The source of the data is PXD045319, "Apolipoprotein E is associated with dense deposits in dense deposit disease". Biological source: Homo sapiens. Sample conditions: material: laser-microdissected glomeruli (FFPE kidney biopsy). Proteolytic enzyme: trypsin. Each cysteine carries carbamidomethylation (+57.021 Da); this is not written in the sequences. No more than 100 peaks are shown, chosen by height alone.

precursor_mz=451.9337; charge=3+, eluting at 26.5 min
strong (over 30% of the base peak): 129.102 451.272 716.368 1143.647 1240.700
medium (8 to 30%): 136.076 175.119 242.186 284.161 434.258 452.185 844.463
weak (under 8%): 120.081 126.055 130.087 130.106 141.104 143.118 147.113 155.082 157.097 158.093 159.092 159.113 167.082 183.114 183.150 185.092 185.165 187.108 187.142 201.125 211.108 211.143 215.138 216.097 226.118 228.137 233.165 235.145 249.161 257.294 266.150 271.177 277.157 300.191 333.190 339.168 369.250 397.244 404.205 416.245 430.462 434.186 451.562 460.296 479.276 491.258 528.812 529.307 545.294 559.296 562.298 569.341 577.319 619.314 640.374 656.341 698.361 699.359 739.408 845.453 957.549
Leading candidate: LPSVLKPGASAASR - high
Molecular formula: C59H104N18O18 | Calculated monoisotopic mass: 1352.7776 Da | Precursor error: +1.2 ppm | Explained intensity: 56% | Taxon: Homo sapiens
Marked peaks: 175.119: y1 | 333.190: y3 | 491.258: y5 | 562.298: y6 | 619.314: y7 | 716.368: y8 | 844.463: y9 | 957.549: y10 | 479.276: y10(2+) | 528.812: y11(2+) | 1143.647: y12 | 1240.700: y13 | 211.143: b2 | 397.244: b4 | 158.093: y1-17 | 698.361: y8-18 | 183.150: a2 | 369.250: a4 | 155.082: int(PG) | 157.097: int(PS-28) | 159.113: int(SV-28) | 167.082: int(PS-18) | 185.092: int(PS) | 187.108: int(SV) | 216.097: int(GAS) | 226.118: int(PGA) | 242.186: int(LK) | 266.150: int(PSV-18) | 284.161: int(PSV) | 300.191: int(SVL)